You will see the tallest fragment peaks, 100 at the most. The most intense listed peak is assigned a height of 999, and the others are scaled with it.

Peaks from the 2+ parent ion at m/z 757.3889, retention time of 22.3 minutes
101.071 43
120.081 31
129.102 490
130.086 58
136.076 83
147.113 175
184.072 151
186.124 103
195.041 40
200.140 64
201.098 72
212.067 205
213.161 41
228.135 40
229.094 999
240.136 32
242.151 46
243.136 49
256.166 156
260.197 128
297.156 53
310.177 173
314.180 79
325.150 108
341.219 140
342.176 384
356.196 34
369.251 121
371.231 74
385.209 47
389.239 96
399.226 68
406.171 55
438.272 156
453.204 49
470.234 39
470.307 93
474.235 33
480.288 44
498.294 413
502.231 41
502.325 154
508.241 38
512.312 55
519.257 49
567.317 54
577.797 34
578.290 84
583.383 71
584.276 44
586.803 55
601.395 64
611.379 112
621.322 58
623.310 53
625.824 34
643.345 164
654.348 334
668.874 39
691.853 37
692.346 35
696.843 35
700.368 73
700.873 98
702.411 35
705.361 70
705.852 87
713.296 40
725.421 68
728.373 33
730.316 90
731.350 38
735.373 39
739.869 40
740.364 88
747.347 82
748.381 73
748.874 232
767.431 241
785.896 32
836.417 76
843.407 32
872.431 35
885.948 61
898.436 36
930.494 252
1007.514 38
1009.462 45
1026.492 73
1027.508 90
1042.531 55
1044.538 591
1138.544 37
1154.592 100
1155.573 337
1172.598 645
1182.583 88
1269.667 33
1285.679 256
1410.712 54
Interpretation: NNIQNYISEKYK
Estimated confidence: 99%
Modified residues: none
Chemical formula: C67H104N18O22
Theoretical neutral mass: 1512.7573 Da
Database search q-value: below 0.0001
Measured neutral mass: 1512.763 Da
Stretches of unproven order: none
Assignments:
y1 147.11
y2 310.18
y3 438.27
y4 567.32
y5 654.35
y6 767.43
y7 930.49
y8 1044.54
y9 1172.60
y9++ 586.80
y10 1285.68
y10++ 643.35
y11++ 700.37
b2 229.09
b3 342.18
b4 470.23
b5 584.28
b6 747.35
y1-H2O 129.10
y1-NH3 130.09
y8-NH3 1027.51
y9-H2O 1154.59
y9-NH3 1155.57
y9-H2O++ 577.80
y9-NH3++ 578.29
y11-NH3++ 691.85
b2-NH3 212.07
b3-NH3 325.15
b6-NH3 730.32
b7-NH3 843.41
a2 201.10
a3 314.18
prec-H2O++ 748.38
prec-NH3++ 748.87
int. NI-CO 200.14
int. NI 228.14
int. IQ 242.15
int. NIQ 356.20
int. QNY 406.17
int. SEKY 508.24
int. IQNY 519.26
imm. Q 101.07
imm. Y 136.08
y11++ 13C 700.87

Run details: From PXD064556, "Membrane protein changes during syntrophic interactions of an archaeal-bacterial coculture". The study covers Nitratidesulfovibrio vulgaris str. Hildenborough and Methanococcus maripaludis S2. Sample details: treatment: monoculture; material: whole cells; medium: CCMA medium, anaerobic, 37 °C; time: stationary phase. The enzyme used for digestion was trypsin. Run on Orbitrap Exploris 480, fragmented with HCD.